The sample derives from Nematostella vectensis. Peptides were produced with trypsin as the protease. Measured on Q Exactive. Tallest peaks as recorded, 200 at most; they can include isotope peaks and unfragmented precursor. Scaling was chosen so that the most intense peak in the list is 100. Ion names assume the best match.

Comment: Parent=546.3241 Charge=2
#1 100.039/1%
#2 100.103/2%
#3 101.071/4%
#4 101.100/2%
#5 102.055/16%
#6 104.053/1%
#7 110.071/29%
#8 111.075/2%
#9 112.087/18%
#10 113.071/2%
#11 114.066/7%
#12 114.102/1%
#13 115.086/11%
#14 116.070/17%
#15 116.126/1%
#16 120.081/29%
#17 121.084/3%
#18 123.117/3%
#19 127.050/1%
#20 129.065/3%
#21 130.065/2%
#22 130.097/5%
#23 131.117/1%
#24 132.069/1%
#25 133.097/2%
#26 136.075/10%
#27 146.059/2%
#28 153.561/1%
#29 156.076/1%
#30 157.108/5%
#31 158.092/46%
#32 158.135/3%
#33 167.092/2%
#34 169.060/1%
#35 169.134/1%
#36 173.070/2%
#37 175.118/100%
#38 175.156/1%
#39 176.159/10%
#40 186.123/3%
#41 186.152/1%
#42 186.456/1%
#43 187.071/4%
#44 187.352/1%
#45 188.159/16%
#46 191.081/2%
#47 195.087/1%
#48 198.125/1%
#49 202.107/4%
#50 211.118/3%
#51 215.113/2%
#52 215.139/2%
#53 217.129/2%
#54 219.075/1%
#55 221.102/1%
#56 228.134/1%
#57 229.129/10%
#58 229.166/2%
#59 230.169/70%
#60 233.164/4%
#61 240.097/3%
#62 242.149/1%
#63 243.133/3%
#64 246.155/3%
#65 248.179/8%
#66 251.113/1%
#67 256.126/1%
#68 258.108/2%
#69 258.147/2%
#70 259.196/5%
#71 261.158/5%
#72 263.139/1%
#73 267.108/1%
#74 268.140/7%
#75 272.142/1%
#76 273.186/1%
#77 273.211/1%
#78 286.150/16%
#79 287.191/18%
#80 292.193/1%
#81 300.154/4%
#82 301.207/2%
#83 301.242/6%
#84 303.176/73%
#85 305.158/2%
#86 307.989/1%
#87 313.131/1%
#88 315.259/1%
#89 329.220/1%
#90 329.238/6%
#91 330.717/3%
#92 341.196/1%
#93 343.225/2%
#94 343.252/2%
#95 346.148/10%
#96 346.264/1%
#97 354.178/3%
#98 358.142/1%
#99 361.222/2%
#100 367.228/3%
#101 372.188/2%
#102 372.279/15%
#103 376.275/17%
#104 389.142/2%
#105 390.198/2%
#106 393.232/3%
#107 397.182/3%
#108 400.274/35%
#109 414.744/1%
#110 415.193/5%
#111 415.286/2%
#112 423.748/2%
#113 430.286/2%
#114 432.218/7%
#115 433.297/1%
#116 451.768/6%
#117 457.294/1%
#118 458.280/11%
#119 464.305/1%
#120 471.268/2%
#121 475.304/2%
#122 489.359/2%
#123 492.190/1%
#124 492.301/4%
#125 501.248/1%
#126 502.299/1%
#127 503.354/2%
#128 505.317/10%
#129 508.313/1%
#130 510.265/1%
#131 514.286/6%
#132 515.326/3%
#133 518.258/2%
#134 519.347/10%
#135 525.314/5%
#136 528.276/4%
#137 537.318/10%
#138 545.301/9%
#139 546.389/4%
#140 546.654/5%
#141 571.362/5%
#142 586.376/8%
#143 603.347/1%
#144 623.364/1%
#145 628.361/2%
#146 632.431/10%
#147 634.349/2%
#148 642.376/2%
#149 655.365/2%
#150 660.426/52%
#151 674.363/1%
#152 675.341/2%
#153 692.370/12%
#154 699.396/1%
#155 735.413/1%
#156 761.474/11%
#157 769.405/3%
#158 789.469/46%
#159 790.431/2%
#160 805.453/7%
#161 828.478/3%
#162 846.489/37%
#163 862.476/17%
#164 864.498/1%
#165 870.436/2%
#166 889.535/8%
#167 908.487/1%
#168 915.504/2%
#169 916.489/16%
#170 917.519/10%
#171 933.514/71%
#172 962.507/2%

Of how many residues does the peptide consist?
Residue count: 8.

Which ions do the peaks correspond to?
mz,ion
101.07,internal GA-CO
102.06,immonium E
112.09,immonium R-NH3
120.08,immonium F
121.08,immonium F iso1
129.07,internal GA
157.11,y1-H2O
158.09,y1-NH3
169.06,internal EG-H2O
175.12,y1
187.07,internal EG
215.14,internal LE-CO
229.13,y2-NH3
230.17,tag ion
233.16,internal LF-CO
240.10,internal EGA-H2O
243.13,internal LE
246.16,y2
258.11,internal EGA
259.20,a1
261.16,internal LF
286.15,y3-NH3
287.19,b1
300.15,internal LEG
303.18,y3
372.19,internal FLE-H2O
372.28,a2
390.20,internal FLE
400.27,b2
415.19,y4-NH3
432.22,y4
519.35,a3
528.28,y5-NH3
537.32,precursor-H2O++
632.43,a4
660.43,b4
674.36,y6-H2O
675.34,y6-NH3
692.37,y6
761.47,a5
789.47,b5
805.45,y7
828.48,b6-H2O
846.49,b6
889.54,a7
917.52,b7

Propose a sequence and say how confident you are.
[+229.1629]-GLFLEGAR
Probability correct: 99%
Also possible: none close